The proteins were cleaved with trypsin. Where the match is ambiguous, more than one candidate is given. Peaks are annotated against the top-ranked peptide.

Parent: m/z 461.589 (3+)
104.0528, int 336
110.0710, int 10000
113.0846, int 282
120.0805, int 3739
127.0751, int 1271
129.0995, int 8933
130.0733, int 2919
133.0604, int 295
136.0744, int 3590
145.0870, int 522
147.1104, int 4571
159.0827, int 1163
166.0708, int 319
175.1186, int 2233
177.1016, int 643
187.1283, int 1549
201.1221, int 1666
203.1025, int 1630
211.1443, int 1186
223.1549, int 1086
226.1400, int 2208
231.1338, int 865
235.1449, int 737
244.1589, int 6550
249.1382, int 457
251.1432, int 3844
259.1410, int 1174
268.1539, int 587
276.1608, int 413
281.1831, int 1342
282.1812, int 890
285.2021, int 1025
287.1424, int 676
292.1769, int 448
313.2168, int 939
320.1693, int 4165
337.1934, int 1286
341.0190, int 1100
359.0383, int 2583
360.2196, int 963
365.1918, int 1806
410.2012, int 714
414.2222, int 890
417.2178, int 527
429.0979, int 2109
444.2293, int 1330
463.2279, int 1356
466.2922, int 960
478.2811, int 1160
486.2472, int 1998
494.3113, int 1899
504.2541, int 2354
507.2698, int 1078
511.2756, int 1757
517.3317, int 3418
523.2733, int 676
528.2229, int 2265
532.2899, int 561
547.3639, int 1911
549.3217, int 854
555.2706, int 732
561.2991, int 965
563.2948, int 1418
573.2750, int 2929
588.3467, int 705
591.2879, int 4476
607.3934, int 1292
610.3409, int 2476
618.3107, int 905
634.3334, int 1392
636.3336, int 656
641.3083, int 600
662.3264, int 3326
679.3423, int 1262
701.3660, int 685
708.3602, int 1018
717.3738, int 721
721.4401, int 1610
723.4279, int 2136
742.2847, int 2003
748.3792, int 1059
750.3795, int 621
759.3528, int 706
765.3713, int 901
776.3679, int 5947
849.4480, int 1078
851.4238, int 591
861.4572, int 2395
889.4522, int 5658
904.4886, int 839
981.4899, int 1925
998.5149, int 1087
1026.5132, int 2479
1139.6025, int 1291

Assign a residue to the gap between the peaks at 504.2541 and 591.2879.
The distance between the peaks is 87.0338, which fits the residue mass of serine (S), 87.0320.

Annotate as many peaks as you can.
y1 at 147.1104, y4 at 494.3113, y5 at 607.3934, y6 at 721.4401, y10 2+ at 532.2899, b2 at 320.1693, b3 at 417.2178, b4 at 504.2541, b5 at 591.2879, b6 at 662.3264, b7 at 776.3679, b8 at 889.4522, b9 at 1026.5132, b10 at 1139.6025, b4-H2O at 486.2472, b5-H2O at 573.2750, b5-H2O 2+ at 287.1424, b7-NH3 at 759.3528, b10-H2O 2+ at 561.2991, a2 at 292.1769, a5 at 563.2948, a6 at 634.3334, a8 at 861.4572, a9 at 998.5149, internal-NLH at 365.1918, imm(H) at 110.0710, imm(Y) at 136.0744

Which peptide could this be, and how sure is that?
1. RYPSSANLHLPK - high, 99%

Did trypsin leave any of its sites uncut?
The chain stayed uncut after R1, which makes 1.